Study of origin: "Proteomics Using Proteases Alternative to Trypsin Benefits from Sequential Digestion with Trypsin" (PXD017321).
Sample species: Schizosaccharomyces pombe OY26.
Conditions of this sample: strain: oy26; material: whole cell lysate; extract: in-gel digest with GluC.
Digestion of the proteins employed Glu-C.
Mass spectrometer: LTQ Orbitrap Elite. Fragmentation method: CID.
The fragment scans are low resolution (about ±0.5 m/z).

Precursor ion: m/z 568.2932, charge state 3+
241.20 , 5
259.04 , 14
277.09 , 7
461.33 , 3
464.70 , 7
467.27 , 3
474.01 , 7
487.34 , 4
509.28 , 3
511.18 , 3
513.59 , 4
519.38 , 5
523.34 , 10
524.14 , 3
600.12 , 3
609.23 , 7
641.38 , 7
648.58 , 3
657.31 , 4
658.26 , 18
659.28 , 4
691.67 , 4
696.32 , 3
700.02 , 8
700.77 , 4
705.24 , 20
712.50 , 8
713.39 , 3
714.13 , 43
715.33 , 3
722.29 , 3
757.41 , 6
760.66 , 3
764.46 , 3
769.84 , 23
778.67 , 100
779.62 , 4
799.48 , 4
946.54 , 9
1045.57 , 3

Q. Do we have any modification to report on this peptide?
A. No, none.

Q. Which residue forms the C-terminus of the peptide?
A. E = glutamate.

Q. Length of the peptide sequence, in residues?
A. It has 17 residues.

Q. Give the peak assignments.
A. 259.04 -> y2-H2O; 277.09 -> y2; 474.01 -> b10++; 487.34 -> y4; 523.34 -> b11++; 641.38 -> b7; 657.31 -> b14++; 658.26 -> y6; 659.28 -> y6 M+1; 705.24 -> b15-H2O++ or b15-NH3++; 712.50 -> b8; 713.39 -> b8 M+1; 714.13 -> b15++; 757.41 -> y7; 769.84 -> b16-H2O++ or b16-NH3++; 778.67 -> b16++; 799.48 -> b9; 946.54 -> b10; 1045.57 -> b11

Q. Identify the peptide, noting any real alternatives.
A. ADAAKALASFVNGPIEE
Reliability: 0.99
Close rivals: none in contention

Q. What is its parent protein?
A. Elongation factor 3 (tef3, O94489), residues 30 to 46.